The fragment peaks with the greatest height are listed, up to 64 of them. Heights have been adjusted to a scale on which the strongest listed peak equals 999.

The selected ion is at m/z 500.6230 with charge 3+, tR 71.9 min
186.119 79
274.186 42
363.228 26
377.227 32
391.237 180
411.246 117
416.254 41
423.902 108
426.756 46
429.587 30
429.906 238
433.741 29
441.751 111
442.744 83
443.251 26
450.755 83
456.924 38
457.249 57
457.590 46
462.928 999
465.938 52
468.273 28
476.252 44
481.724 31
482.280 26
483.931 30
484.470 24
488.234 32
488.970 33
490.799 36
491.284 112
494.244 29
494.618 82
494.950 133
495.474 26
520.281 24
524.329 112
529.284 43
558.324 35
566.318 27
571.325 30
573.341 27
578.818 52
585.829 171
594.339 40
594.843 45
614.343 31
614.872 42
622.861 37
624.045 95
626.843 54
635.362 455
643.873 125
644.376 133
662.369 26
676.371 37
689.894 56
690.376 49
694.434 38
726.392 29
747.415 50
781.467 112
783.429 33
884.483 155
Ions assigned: y4 (573.341) | y6 (747.415) | y10++ (594.339) | y11++ (643.873) | y11+++ (429.587) | b7++ (377.227) | y7-H2O++ (443.251) | y10-NH3++ (585.829) | b11-NH3++ (626.843) | b12-NH3++ (676.371) | parent-H2O+++ (494.618) | parent-NH3+++ (494.950) | int SWRV (529.284) | y10++ iso1 (594.843) | y11++ iso1 (644.376)
Putative peptide: NVVGARRSSWRVI
Match probability: 90%
Modifications: none
Molecular formula: C65H110N24O17
Calculated monoisotopic mass: 1498.8481 Da
Share of listed intensity explained: 19%
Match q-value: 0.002
Observed mass: 1498.847 Da
Order taken from the database: N1-V2, G4-R7, W10-I13

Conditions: The sample originates from Homo sapiens. The sample: material: peripheral blood mononuclear cells; clinical group: acute myeloid leukemia; extract: HLA-bound peptides (immunoprecipitation). There was no protease digestion in this experiment. Fragmented by CID.